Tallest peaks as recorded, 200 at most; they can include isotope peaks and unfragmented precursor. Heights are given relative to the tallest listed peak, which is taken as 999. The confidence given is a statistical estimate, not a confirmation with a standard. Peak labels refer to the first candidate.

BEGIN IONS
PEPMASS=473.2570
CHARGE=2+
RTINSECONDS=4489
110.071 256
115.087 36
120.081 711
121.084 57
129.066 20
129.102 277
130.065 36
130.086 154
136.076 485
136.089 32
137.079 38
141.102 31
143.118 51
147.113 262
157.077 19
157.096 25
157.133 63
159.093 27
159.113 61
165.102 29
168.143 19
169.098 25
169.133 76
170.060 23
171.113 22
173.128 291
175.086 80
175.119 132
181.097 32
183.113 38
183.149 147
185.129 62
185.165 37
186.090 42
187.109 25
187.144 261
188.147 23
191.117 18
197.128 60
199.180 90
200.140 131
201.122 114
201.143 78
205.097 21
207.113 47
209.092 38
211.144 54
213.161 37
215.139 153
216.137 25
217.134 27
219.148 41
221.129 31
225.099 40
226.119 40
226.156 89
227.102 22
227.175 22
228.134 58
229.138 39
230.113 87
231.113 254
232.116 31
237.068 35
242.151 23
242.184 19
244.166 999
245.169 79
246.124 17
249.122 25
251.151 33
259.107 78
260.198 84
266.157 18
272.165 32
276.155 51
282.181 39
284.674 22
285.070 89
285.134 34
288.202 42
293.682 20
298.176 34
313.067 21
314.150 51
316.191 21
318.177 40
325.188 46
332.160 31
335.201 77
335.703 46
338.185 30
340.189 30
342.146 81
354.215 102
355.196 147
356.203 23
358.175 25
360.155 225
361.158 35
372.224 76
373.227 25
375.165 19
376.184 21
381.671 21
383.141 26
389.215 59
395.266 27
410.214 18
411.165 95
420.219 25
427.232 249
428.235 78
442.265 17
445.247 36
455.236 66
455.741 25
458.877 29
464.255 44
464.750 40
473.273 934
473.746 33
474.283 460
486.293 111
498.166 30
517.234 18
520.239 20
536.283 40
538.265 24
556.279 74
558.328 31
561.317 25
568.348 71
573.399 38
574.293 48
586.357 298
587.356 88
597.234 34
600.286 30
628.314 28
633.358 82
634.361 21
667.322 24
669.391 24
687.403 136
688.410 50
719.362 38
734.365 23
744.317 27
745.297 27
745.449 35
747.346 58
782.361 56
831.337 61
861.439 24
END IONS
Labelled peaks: y1 at 147.113 | y2 at 244.166 | y3 at 372.224 | y5 at 586.357 | y5^2 at 293.682 | y6 at 687.403 | b2 at 259.107 | b3 at 360.155 | b5 at 574.293 | y1-18 at 129.102 | y1-17 at 130.086 | y2-18 at 226.156 | y3-18 at 354.215 | y3-17 at 355.196 | y4-18^2 at 228.134 | y5-18 at 568.348 | y5-18^2 at 284.674 | y6-18 at 669.391 | y6-18^2 at 335.201 | b3-18 at 342.146 | b5-18 at 556.279 | a2 at 231.113 | a3 at 332.160 | precursor-18^2 at 464.255 | int TL-28 at 187.144 | int TL-18 at 197.128 | int TL at 215.139 | int FT-28 at 221.129 | int QP at 226.119 | int TQ at 230.113 | int FT at 249.122 | imm. F at 120.081 | imm. F+i at 121.084 | int TL-28+i at 188.147 | a2+i at 232.116 | y2+i at 245.169 | y6-18^2+i at 335.703 | y3-17+i at 356.203 | b3+i at 361.158 | y3+i at 373.227 | y5+i at 587.356 | y6+i at 688.410
Sequence: (-17.03)-QFTLTQPK (confident, 98%)
Calculated mass: 944.4967 Da
Precursor mass error: +2.9 ppm
Matched intensity: 44%
Cleavages seen: 5 of 7
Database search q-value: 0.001
Protein: Ig-like domain-containing protein (ENSRNOG00000065670, A0A8I6A668)
Position in protein: 1-8
Observed mass: 944.499 Da
Stretches of unproven order: Q1-F2, L4-T5

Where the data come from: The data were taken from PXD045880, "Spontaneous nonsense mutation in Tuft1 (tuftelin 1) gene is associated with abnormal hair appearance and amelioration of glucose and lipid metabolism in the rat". Organism: Rattus norvegicus. Sample details: strain: BXH6 recombinant inbred; material: liver; genotype: Tuft1 nonsense mutant. Proteins were cut into peptides with trypsin. Tandem mass spectra were obtained on Orbitrap Exploris 480 by means of HCD fragmentation.